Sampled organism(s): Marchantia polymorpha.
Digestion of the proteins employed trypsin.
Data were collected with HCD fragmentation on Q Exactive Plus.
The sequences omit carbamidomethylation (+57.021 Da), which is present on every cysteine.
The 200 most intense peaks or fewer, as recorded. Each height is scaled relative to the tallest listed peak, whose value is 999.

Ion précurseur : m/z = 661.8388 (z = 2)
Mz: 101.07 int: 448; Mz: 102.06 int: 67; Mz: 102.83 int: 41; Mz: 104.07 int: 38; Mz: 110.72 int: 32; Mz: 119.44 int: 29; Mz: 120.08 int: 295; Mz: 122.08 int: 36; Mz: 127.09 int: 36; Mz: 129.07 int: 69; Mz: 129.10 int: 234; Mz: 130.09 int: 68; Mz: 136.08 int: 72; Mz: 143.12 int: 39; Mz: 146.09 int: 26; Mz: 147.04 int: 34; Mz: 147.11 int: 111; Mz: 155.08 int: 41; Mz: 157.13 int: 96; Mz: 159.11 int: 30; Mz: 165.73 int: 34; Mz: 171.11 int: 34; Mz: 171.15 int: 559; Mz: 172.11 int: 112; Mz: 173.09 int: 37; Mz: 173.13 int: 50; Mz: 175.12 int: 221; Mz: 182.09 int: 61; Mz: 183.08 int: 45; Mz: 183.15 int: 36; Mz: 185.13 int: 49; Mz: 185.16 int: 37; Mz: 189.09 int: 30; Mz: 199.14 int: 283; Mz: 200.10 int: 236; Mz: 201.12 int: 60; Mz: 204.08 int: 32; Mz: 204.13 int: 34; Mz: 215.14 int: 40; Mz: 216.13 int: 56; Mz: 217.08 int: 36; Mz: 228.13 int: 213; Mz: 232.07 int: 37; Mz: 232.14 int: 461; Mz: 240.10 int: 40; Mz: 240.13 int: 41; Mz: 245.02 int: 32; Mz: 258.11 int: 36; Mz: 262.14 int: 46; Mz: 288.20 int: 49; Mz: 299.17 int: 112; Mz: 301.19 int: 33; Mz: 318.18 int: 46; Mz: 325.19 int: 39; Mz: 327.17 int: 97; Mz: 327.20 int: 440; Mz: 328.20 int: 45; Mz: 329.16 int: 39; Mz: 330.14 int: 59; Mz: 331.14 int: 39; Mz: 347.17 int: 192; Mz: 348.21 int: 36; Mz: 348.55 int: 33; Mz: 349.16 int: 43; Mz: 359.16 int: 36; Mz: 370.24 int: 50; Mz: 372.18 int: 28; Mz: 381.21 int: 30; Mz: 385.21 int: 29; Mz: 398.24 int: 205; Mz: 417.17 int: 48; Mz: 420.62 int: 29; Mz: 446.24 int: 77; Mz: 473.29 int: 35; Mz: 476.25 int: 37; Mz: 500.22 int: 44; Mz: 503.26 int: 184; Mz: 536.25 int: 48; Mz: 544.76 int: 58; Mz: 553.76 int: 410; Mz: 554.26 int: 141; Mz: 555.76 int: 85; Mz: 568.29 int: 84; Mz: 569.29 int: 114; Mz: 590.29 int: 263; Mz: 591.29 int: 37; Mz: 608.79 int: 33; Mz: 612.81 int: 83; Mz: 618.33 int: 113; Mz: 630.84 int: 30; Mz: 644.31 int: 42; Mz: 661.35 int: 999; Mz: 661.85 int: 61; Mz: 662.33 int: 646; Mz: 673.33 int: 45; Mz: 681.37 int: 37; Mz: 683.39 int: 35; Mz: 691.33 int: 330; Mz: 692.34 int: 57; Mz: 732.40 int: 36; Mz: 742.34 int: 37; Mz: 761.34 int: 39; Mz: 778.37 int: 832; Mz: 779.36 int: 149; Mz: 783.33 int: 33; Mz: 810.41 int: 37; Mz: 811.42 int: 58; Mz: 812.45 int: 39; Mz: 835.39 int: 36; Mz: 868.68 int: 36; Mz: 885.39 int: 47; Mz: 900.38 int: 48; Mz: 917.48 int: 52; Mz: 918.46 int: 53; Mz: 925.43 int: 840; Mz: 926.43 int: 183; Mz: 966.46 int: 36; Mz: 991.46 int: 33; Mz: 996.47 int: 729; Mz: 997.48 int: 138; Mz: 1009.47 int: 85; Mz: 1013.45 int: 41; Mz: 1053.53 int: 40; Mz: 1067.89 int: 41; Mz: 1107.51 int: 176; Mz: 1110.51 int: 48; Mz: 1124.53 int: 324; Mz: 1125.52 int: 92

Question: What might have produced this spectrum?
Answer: VVQAFSTSGVDGR
Assignment confidence: very strong

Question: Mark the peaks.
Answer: 925.43 [y9]; 778.37 [y8]; 996.47 [y10]; 171.15 [a2]; 232.14 [y2]; 101.07 [Q immonium]; 327.20 [b3]; 553.76 [y11-H2O++]; 691.33 [y7]; 1124.53 [y11]; 120.08 [F immonium]; 199.14 [b2]; 590.29 [y6]; 200.10 [internal QA]; 175.12 [y1]; 228.13 [internal VQ]; 398.24 [b4]; 347.17 [y3]; 503.26 [y5]; 926.43 [y9 isotope]; 1107.51 [y11-NH3]; 779.36 [y8 isotope]; 554.26 [y11-H2O++ isotope]; 997.48 [y10 isotope]; 172.11 [internal QA-CO]; 299.17 [internal VQA]; 446.24 [y4]; 330.14 [y3-NH3]; 692.34 [y7 isotope]; 370.24 [a4]; 673.33 [y7-H2O]; 328.20 [b3 isotope]; 329.16 [y3-H2O]; 761.34 [y8-NH3]; 591.29 [y6 isotope]; 359.16 [internal SGVD]; 189.09 [internal ST]